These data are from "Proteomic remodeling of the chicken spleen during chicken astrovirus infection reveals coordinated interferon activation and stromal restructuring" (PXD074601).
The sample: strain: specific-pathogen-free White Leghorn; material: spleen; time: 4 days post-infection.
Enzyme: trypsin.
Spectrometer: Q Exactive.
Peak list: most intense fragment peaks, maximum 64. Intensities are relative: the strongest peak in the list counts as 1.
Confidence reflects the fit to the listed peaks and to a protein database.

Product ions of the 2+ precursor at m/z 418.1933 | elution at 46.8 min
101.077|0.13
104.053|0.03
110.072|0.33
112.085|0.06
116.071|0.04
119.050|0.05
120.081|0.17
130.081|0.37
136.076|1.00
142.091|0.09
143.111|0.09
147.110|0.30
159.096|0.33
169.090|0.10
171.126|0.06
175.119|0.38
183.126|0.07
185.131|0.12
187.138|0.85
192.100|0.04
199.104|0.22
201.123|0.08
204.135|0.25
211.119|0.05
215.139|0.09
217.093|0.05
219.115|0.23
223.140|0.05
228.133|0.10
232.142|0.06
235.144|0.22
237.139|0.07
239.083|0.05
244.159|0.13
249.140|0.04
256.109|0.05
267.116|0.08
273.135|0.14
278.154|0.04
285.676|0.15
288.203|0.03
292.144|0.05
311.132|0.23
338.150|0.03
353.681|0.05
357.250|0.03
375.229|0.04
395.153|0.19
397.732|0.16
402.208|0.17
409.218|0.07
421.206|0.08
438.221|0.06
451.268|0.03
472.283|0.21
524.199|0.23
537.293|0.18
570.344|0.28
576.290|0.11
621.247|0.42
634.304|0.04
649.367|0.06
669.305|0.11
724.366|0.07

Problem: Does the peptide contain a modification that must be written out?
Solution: Yes, methylthio (MMTS) blocking on C6.

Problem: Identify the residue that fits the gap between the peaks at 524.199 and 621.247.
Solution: Delta = 97.048; match: proline (P) (residue mass 97.053).

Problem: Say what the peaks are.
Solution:
- 175.119: y1+ +R
- 395.153: y3+ +AC[+45.9877]
- 524.199: y4+ +E
- 621.247: y5+ +P
- 311.132: y5++
- 215.139: b2+ +TI

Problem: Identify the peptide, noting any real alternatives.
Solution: {"TIPEAC[+45.9877]R": "90%"}

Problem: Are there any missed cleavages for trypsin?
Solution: Zero missed sites.

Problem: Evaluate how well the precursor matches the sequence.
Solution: We calculate m/z 418.1937, so the error is -0.9 ppm.